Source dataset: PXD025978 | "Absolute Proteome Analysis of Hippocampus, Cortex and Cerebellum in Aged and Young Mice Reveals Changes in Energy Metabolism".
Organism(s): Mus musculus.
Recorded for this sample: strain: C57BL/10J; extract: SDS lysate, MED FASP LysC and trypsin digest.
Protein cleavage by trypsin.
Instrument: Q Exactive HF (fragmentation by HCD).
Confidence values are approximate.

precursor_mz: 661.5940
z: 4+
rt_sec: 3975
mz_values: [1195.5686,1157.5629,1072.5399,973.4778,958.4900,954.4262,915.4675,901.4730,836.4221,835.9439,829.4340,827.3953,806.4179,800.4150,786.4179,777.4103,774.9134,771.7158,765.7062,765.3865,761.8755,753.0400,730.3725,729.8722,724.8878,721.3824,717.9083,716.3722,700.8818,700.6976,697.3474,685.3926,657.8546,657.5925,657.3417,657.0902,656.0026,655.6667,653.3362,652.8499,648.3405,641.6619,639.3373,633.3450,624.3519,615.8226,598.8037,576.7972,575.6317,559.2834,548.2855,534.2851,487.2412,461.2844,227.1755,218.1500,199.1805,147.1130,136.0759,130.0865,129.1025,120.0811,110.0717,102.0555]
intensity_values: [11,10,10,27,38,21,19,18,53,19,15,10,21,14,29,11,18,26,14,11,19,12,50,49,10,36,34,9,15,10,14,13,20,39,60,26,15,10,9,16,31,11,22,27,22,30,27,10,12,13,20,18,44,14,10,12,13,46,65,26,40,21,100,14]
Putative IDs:
  SAVRTGISEGHTVYIVHDGFEGLAK | very high
Mods: none
Precursor mass error: +0.6 ppm
Intensity explained: 66%
Protein: ATP-dependent 6-phosphofructokinase, liver type (Pfkl, P12382)
Protein positions: 420-444
Observed mass: 2642.347 Da
Ion assignments:
immonium E	102.0555
immonium H	110.0717
immonium F	120.0811
y1-H2O	129.1025
y1-NH3	130.0865
immonium Y	136.0759
y1	147.1130
y2	218.1500
y9 2+	487.2412
b11 2+	548.2855
b12 2+	598.8037
b13-H2O 2+	639.3373
b18 3+	641.6619
b13 2+	648.3405
p-H2O 4+	657.0902
p-NH3 4+	657.3417
p-NH3 4+ iso1	657.5925
b7	685.3926
y7	721.3824
b14 2+	729.8722
b14 2+ iso1	730.3725
b22 3+	771.7158
y14 2+	774.9134
b15-H2O 2+	777.4103
b15 2+	786.4179
b16 2+	835.9439
y8	836.4221
b9	901.4730
b10	958.4900
y9	973.4778
y10	1072.5399